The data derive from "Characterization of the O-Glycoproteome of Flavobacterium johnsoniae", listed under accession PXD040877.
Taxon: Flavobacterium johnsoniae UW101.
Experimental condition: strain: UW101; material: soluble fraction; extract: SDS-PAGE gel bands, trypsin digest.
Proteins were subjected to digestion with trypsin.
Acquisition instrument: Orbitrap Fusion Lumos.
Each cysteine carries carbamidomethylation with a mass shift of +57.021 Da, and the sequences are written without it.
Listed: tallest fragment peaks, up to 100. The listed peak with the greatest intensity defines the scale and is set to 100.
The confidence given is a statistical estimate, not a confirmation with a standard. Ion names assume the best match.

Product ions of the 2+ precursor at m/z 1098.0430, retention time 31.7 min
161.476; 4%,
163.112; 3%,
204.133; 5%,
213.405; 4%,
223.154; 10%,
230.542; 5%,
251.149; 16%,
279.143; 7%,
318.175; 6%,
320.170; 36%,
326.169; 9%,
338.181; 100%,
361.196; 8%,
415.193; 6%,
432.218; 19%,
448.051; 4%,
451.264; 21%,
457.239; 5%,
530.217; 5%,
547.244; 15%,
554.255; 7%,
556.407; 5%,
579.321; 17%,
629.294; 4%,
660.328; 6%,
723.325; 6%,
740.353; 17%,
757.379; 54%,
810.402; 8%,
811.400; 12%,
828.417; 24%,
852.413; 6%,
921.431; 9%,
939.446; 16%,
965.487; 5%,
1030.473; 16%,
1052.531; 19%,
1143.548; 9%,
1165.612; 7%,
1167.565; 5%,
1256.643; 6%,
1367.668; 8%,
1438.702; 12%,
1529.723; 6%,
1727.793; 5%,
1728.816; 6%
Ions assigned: y2 +GK = 204.133, y3 +N = 318.175, y4 +N = 432.218, y5 +D = 547.244, y6 +L = 660.328, y7 +P = 757.379, y8 +A = 828.417, y10 +SD = 1030.473, y11 +I = 1143.548, y12 +I = 1256.643, y15 +GSE = 1529.723, b3 +SIH = 338.181, b4 +I = 451.264, b5 +Q = 579.321, b8 +SGS = 810.402, b9 +E = 939.446, b10 +I = 1052.531, b11 +I = 1165.612, b13 +SD = 1367.668, b14 +A = 1438.702, y4-17 = 415.193, y5-17 = 530.217, y7-17 = 740.353, y17-17 = 1727.793, b3-18 = 320.170, b9-18 = 921.431, internal-IH-28 = 223.154, internal-IH = 251.149, internal-PLD = 326.169, internal-PLDNN = 554.255
Ranking:
1. SIHIQSGSEIISDAPLDNNGK (confidence 99%)
Formula: C92H151N27O35
Theoretical neutral mass: 2194.0866 Da
Error: -6.9 ppm
Source protein: OsmC family protein (Fjoh_2380, A5FHB7)
Precursor neutral mass: 2194.071 Da